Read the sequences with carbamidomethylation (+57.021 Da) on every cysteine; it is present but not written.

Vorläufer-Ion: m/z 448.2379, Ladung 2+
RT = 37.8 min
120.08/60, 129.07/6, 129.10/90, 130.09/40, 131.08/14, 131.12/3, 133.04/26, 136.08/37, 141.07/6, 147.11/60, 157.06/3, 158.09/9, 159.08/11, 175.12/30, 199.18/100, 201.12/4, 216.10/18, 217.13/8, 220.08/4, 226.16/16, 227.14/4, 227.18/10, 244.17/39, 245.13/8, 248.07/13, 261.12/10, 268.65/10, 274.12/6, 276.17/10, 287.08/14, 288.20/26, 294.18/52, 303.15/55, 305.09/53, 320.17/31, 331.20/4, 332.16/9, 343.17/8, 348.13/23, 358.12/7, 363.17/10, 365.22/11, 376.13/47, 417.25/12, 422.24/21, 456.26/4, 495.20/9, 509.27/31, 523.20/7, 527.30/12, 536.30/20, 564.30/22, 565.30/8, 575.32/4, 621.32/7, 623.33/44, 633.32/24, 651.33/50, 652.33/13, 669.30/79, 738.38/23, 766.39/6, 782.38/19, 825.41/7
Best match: IICSGAFK
Match probability: 0.99
Mods: only the fixed ones | Chemical formula: C40H66N10O11S | Theoretical neutral mass: 894.4633 Da | Precursor mass error: -2.3 ppm | Bonds covered: 7 of 7 | From protein: Bacterial extracellular solute-binding protein, family 5 (TDE_2756, Q73J20) | Precursor neutral mass: 894.461 Da | Residues whose order the peaks leave open: none
Peaks accounted for: 120.08 imm(F), 129.10 y1-H2O, 130.09 y1-NH3, 133.04 imm(C(cam)), 147.11 y1, 199.18 a2, 216.10 SGA internal, 227.18 b2, 276.17 y2-H2O, 287.08 CSG-H2O internal, 294.18 y2, 305.09 CSG internal, 363.17 SGAF internal, 365.22 y3, 376.13 CSGA internal, 422.24 y4, 509.27 y5, 669.30 y6, 782.38 y7

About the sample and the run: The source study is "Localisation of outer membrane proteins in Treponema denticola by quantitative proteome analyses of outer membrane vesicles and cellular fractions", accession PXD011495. The sample derives from Treponema denticola ATCC 35405. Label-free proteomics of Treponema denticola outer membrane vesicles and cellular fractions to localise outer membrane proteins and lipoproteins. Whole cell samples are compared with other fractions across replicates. Sample details: strain: ATCC 35405. Digestion: trypsin. Which instrument and fragmentation? Q Exactive and HCD.